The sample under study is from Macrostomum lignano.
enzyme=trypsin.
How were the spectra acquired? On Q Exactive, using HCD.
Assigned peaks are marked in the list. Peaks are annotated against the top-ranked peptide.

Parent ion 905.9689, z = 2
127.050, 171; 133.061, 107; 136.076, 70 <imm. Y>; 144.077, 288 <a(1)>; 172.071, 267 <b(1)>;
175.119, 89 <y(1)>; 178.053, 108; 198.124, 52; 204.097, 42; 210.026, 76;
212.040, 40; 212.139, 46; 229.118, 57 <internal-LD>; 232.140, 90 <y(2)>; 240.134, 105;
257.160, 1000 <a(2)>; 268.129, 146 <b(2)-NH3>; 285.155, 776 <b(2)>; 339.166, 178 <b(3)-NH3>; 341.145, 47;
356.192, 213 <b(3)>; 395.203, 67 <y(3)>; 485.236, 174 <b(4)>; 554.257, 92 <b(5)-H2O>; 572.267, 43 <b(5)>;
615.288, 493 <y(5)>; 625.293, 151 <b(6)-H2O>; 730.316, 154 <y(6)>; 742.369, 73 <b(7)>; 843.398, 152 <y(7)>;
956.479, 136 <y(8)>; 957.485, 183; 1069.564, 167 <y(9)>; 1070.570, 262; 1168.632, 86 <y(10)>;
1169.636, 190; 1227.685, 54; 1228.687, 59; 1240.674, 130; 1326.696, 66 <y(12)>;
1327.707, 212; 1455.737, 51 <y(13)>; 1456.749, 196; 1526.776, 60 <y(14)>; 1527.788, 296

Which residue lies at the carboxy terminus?
R = arginine.

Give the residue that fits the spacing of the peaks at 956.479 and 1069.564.
Here the gap is 113.085, a match for leucine or isoleucine (L/I) with its residue mass of 113.084.

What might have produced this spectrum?
(+57.02)-NLAESAVLLLDGYYGR - probable

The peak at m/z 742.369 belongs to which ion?
The signal at m/z 742.369 corresponds to b(7), namely the first 7 residues (NLAESAV), charge 1+.

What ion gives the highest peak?
You are looking at a(2) at m/z 257.160, which corresponds to the first 2 residues (NL), charge 1+, minus CO.

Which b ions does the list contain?
b1, b2, b3, b4, b5 and b7.